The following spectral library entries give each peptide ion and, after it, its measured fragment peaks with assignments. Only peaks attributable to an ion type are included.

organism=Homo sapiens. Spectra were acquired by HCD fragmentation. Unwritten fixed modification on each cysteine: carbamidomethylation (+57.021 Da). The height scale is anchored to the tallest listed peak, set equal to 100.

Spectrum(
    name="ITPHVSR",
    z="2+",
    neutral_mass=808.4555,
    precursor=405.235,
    MZ=[110.072,175.119,187.144,207.124,209.139,215.139,235.119,237.135,249.643,262.151,289.163,298.169,334.188,339.687,348.692,361.219,396.230,481.252,498.278,577.318,578.306,595.331,696.377],
    intensity=[5,5,26,3,2,15,22,2,49,7,3,100,2,4,7,31,4,2,29,2,4,90,5],
    assignment=["imm(H)","y1","a2","int. PH-CO","int. HV-CO","b2","int. PH","int. HV","y4++","y2","y5-H2O++","y5++","int. PHV","y6-H2O++","y6++","y3","p-H2O++","y4-NH3","y4","y5-H2O","y5-NH3","y5","y6"]
)
Reliability: near certain, 99%

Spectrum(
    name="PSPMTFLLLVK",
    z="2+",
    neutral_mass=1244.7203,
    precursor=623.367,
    MZ=[120.081,129.103,130.086,147.113,157.097,167.082,185.092,246.181,249.125,359.266,522.318,531.324,732.501,964.587,1061.643],
    intensity=[13,18,25,24,81,17,38,20,21,21,41,87,32,100,90],
    assignment=["imm(F)","y1-H2O","y1-NH3","y1","a2","b2-H2O","b2","y2","int. TF","y3","y9-H2O++","y9++","y6","y8","y9"]
)
Reliability: near certain, 99%

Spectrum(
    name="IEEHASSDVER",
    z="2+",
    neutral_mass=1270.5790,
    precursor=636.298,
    MZ=[110.071,158.092,175.118,209.103,215.138,239.113,243.133,249.098,267.108,296.133,378.139,396.150,403.228,441.703,450.711,481.239,491.225,506.227,509.233,515.232,518.253,570.748,579.753,605.291,692.319,745.345,763.355,869.358,900.415,1011.454,1029.456,1158.503],
    intensity=[33,6,62,15,22,5,26,15,22,4,11,5,25,5,42,18,5,17,9,13,5,13,13,15,74,5,100,6,30,6,17,8],
    assignment=["imm(H)","y1-NH3","y1","int. HA","a2","int. EH-CO","b2","int. EH-H2O","int. EH","int. HAS","int. EEH-H2O","int. EEH","y3","y8-H2O++","y8++","a4","b4-H2O","y9-H2O++","b4","y9++","y4","y10-H2O++","y10++","y5","y6","y7-H2O","y7","b8","y8","y9-H2O","y9","y10"]
)
Reliability: near certain, 99%

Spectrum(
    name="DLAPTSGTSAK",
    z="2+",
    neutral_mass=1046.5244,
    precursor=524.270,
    MZ=[129.102,130.086,141.102,147.112,169.097,171.112,199.107,201.123,229.118,300.154,305.181,357.176,374.694,406.229,410.212,444.208,463.250,550.282,633.318,651.329,730.372,748.382,819.418],
    intensity=[19,8,13,12,3,8,6,100,64,5,7,4,40,3,2,3,9,24,4,33,7,73,21],
    assignment=["y1-H2O","y1-NH3","int. AP-CO","y1","int. AP","int. PT-CO","int. PT","a2","b2","b3","y3","int. APTS","y8++","y4","y9++","int. PTSGT","y5","y6","y7-H2O","y7","y8-H2O","y8","y9"]
)
Reliability: near certain, 99%

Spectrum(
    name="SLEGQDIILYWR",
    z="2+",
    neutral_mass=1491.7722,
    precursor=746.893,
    MZ=[136.075,173.128,175.118,186.088,199.180,201.123,227.174,243.133,301.113,312.154,330.164,344.172,361.197,387.185,430.157,497.230,498.219,524.260,630.271,637.344,750.430,856.431,863.512,978.538,1106.587,1163.621,1274.649,1292.662],
    intensity=[5,100,15,4,3,60,3,3,5,5,15,3,40,4,3,5,4,57,4,67,85,4,39,61,22,92,15,48],
    assignment=["imm(Y)","a2","y1","int. GQ","int. II-CO","b2","int. II","int. LE","int. GQD","b3-H2O","b3","y2-NH3","y2","b4","int. EGQD","b5-H2O","b5-NH3","y3","b6","y4","y5","b8","y6","y7","y8","y9","y10-H2O","y10"]
)
Reliability: near certain, 99%